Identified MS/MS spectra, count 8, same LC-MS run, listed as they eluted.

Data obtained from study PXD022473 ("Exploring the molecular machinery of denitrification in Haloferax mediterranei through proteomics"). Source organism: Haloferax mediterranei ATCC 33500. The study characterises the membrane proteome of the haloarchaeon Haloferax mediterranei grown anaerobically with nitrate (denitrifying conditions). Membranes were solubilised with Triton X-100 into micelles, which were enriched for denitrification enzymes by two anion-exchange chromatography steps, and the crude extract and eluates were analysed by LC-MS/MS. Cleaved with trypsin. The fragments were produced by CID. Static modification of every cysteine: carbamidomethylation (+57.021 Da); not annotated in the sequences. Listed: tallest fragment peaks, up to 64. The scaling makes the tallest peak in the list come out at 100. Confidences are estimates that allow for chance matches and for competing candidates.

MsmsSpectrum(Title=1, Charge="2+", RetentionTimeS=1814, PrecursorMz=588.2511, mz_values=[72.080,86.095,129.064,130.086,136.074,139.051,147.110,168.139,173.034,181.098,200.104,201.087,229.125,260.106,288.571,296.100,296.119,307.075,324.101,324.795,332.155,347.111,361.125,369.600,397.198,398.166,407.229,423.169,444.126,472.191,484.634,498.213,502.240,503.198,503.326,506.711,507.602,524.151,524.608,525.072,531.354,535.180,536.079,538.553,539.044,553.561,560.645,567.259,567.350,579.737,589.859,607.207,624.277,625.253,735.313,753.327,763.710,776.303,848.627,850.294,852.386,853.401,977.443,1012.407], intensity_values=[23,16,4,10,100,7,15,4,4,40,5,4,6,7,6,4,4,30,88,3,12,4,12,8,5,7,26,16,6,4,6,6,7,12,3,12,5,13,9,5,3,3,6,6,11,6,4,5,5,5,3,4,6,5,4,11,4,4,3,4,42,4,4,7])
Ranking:
1. YCVEGCPYK	99%
Molecular formula: C51H74N12O16S2
Intensity explained: 53%
From protein: Respiratory nitrate reductase subunit beta (narH, I3R9M8)
Protein positions: 186-194
Interpreted peaks:
- 72.080: immonium V
- 130.086: y1-17
- 136.074: immonium Y
- 147.110: y1
- 260.106: internal CV
- 296.100: a2
- 324.101: b2
- 407.229: y3
- 423.169: b3
- 506.711: y8^2
- 567.259: y4
- 579.737: precursor-17^2
- 624.277: y5
- 735.313: y6-18
- 753.327: y6
- 852.386: y7
- 1012.407: y8

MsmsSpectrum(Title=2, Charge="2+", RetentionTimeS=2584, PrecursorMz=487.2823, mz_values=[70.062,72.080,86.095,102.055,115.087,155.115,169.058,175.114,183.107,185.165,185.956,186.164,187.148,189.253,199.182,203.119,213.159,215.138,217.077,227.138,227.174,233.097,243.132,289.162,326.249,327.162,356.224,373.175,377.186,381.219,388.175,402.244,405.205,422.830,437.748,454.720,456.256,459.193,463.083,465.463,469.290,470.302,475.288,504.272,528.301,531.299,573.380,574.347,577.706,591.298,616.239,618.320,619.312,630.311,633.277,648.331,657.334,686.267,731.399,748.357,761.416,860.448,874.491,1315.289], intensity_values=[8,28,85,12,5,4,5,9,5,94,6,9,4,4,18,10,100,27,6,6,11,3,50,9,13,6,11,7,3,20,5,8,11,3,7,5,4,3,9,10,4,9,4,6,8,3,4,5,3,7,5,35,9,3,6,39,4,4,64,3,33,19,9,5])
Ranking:
1. VLLGSVTER	90%
Molecular formula: C42H76N12O14
Intensity explained: 55%
From protein: Universal stress protein (usp1, I3R429)
Protein positions: 117-125
Interpreted peaks:
- 72.080: immonium V
- 86.095: immonium L/I
- 102.055: immonium E
- 185.165: a2
- 199.182: internal LL-28
- 213.159: b2
- 227.174: internal LL
- 326.249: b3
- 381.219: y7^2
- 388.175: y3-17
- 405.205: y3
- 437.748: y8^2
- 470.302: b5
- 504.272: y4
- 591.298: y5
- 630.311: y6-18
- 648.331: y6
- 761.416: y7
- 874.491: y8
Likely co-fragmented peptide: IEISELNR [z=2] - b2 243.132, y2 289.162, y3 402.244, y5 618.320, y6 731.399, y7 860.448

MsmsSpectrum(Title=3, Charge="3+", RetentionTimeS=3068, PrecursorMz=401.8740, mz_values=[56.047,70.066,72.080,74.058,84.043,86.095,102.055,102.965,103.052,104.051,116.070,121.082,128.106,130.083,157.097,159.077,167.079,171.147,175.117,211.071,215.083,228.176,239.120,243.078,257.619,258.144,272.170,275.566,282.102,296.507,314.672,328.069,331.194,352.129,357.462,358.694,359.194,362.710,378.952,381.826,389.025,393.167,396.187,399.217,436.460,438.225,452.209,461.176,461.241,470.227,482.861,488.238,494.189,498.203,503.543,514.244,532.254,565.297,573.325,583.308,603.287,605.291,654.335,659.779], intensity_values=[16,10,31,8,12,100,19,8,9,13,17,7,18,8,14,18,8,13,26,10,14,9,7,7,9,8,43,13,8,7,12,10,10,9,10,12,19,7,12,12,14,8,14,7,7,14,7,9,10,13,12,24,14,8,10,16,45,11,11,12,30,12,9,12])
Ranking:
1. TTGVELAEMPR	99%
Molecular formula: C50H86N14O18S
Intensity explained: 52%
From protein: 4Fe-4S dicluster domain-containing protein (hdrD, I3R150)
Protein positions: 594-604
Interpreted peaks:
- 70.066: immonium P
- 72.080: immonium V
- 84.043: immonium E-18
- 86.095: immonium L/I
- 102.055: immonium E
- 104.051: immonium M
- 157.097: internal GV
- 159.077: internal TG
- 175.117: y1
- 258.144: internal TGV
- 272.170: y2
- 331.194: a4
- 358.694: y6^2
- 359.194: b4
- 470.227: b5-18
- 488.238: b5
- 514.244: y4-18
- 532.254: y4
- 583.308: b6-18
- 603.287: y5
- 654.335: b7-18

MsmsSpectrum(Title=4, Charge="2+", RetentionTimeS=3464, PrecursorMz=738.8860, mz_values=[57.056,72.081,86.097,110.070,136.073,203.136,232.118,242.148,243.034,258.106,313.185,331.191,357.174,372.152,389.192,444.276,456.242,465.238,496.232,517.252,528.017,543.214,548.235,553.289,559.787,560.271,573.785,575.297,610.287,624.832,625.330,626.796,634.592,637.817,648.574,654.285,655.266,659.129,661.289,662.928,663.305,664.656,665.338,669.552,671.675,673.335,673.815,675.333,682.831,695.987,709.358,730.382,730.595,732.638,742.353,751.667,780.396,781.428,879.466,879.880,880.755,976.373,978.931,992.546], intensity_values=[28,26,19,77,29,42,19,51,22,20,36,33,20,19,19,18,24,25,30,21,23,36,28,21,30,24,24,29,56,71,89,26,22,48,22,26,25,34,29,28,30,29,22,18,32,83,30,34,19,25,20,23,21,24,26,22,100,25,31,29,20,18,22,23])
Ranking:
1. LANDALVAVGSQYR	90%
Molecular formula: C64H105N19O21
Intensity explained: 24%
From protein: Preprotein translocase subunit TatC (tatC2, I3R115)
Protein positions: 302-315
Interpreted peaks:
- 72.081: immonium V
- 86.097: immonium L/I
- 136.073: immonium Y
- 372.152: internal ANDA
- 610.287: y5
- 637.817: y12-18^2
- 673.335: y13-18^2
- 709.358: y6
- 730.382: precursor-17^2
- 780.396: y7
- 879.466: y8
- 992.546: y9

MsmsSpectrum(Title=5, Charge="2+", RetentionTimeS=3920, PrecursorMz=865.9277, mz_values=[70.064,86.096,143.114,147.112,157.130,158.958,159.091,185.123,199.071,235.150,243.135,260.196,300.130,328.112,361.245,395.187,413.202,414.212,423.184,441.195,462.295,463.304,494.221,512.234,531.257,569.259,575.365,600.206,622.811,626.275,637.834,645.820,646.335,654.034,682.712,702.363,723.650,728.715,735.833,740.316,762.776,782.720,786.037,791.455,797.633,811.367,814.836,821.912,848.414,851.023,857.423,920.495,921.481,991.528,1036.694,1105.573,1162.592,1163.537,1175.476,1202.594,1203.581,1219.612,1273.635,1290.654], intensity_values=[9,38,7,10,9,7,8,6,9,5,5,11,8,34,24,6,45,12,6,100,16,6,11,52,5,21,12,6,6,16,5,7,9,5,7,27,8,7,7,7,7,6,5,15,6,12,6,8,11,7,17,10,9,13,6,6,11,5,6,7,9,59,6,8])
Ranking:
1. [Gln->pyro-Glu]-QSELAGGNAEESLTTLK	99%
Molecular formula: C72H119N19O30
Intensity explained: 71%
From protein: DsbA family protein (dsbG, I3R405)
Protein positions: 156-172
Interpreted peaks:
- 86.096: immonium L/I
- 147.112: y1
- 199.071: b2
- 243.135: internal EL
- 260.196: y2
- 300.130: internal AGGN
- 328.112: b3
- 361.245: y3
- 413.202: a4
- 423.184: b4-18
- 441.195: b4
- 462.295: y4
- 494.221: b5-18
- 512.234: b5
- 569.259: b6
- 626.275: b7
- 645.820: y13^2
- 702.363: y14^2
- 740.316: b8
- 791.455: y7
- 811.367: b9
- 857.423: precursor-17^2
- 920.495: y8
- 991.528: y9
- 1105.573: y10
- 1162.592: y11
- 1202.594: y12-17
- 1219.612: y12
- 1273.635: y13-17
- 1290.654: y13

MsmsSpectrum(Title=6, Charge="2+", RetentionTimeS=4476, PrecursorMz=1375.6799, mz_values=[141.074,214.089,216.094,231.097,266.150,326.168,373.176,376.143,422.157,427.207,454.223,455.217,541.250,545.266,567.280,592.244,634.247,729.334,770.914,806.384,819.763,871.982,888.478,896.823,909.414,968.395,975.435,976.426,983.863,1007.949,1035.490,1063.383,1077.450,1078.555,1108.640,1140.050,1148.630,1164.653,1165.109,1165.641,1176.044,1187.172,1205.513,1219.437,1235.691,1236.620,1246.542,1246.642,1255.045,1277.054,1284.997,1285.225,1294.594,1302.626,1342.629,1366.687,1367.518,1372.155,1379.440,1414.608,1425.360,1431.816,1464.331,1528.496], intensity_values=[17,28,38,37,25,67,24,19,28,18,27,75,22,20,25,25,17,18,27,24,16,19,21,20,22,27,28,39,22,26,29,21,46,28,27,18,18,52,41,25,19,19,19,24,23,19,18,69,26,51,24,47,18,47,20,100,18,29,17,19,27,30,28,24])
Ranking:
1. EEYPDIEVTENPVAGGAGQNLHAVIK	90%
Molecular formula: C120H188N32O42
Intensity explained: 32%
From protein: Carbohydrate ABC transporter substrate-binding protein (HFX_2896, I3R8K6)
Protein positions: 91-116
Interpreted peaks:
- 231.097: a2
- 422.157: b3
- 455.217: internal PDIE
- 634.247: b5
- 888.478: y18^2
- 975.435: b8
- 1164.653: y12
- 1165.109: y23^2
- 1205.513: b10
- 1235.691: y13
- 1246.642: y24^2
- 1302.626: b25^2
- 1366.687: precursor-18^2
- 1431.816: y15

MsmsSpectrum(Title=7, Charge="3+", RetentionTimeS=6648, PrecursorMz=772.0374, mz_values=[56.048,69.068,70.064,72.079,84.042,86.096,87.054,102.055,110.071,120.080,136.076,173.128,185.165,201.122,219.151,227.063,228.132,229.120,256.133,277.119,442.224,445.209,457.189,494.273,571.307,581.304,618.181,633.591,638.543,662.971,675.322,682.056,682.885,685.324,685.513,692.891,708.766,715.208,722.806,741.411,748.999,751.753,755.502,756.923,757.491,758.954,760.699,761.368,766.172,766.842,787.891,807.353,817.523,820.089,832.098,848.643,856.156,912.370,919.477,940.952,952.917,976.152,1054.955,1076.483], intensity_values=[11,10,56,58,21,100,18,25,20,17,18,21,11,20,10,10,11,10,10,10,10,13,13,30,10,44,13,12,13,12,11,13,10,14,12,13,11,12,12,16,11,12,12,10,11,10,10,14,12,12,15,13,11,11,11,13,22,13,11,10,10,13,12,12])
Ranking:
1. SLLDAAAVEFEDEDEVSVYGR	90%
Molecular formula: C100H152N24O39
Intensity explained: 35%
From protein: A-type ATP synthase subunit E (atpE, I3R1C8)
Protein positions: 107-127
Interpreted peaks:
- 72.079: immonium V
- 86.096: immonium L/I
- 102.055: immonium E
- 120.080: immonium F
- 136.076: immonium Y
- 173.128: a2
- 201.122: b2
- 494.273: y4
- 571.307: b6
- 581.304: y5
- 722.806: y12^2
- 741.411: b8

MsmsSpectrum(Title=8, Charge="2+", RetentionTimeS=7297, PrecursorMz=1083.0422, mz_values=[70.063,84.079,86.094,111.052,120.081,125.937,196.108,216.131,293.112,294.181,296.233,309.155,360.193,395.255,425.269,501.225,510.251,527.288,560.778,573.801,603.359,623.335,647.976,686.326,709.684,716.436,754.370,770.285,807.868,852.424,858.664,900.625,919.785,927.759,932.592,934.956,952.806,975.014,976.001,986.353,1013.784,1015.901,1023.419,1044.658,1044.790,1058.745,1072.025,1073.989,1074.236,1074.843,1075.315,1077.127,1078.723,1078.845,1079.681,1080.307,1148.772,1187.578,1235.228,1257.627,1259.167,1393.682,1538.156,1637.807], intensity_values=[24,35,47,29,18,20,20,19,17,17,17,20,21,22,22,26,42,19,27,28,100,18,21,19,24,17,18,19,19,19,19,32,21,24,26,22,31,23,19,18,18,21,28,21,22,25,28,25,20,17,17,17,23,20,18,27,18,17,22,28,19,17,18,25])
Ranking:
1. SEPTLLMMDSGWTIPFIAR	90%
Molecular formula: C98H153N23O28S2
Intensity explained: 22%
From protein: Extracellular solute-binding protein (rbsB-2, I3R826)
Protein positions: 121-139
Interpreted peaks:
- 70.063: immonium P
- 86.094: immonium L/I
- 120.081: immonium F
- 510.251: b5-18
- 603.359: y5
- 623.335: b6-18
- 716.436: y6
- 754.370: b7-18
- 1393.682: y12
- 1637.807: y14